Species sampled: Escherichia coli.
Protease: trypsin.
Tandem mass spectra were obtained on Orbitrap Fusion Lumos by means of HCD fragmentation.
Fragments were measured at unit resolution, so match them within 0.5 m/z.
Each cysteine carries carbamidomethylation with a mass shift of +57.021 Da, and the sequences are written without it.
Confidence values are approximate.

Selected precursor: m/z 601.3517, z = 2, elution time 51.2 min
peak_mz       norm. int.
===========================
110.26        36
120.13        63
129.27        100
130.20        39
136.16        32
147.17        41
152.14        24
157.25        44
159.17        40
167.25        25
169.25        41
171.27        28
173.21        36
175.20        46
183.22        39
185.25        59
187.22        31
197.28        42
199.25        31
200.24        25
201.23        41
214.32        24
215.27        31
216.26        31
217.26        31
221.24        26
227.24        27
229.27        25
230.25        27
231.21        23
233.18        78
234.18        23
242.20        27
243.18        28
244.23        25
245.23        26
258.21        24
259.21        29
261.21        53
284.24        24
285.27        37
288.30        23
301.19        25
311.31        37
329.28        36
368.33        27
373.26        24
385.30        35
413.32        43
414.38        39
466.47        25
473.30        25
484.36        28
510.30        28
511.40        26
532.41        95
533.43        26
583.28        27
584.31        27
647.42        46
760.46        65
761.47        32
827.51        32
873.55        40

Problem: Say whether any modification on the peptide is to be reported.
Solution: No, there is none to report.

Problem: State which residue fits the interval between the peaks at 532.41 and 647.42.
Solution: Measured gap 115.01 versus residue mass 115.03: a match to aspartate (D).

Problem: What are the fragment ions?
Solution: 175.20 -> y1 +R, 288.30 -> y2 +L, 385.30 -> y3 +P, 532.41 -> y4 +F, 647.42 -> y5 +D, 760.46 -> y6 +L, 873.55 -> y7 +I, 201.23 -> b2 +IS, 329.28 -> b3 +Q, 368.33 -> y3-NH3, 183.22 -> b2-H2O, 173.21 -> a2, 301.19 -> a3, 120.13 -> imm(F), 533.43 -> y4 iso1, 761.47 -> y6 iso1

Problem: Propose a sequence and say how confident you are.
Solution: ISQILDFPLR (almost certain)

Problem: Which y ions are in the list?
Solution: y1, y2, y3, y4, y5, y6 and y7.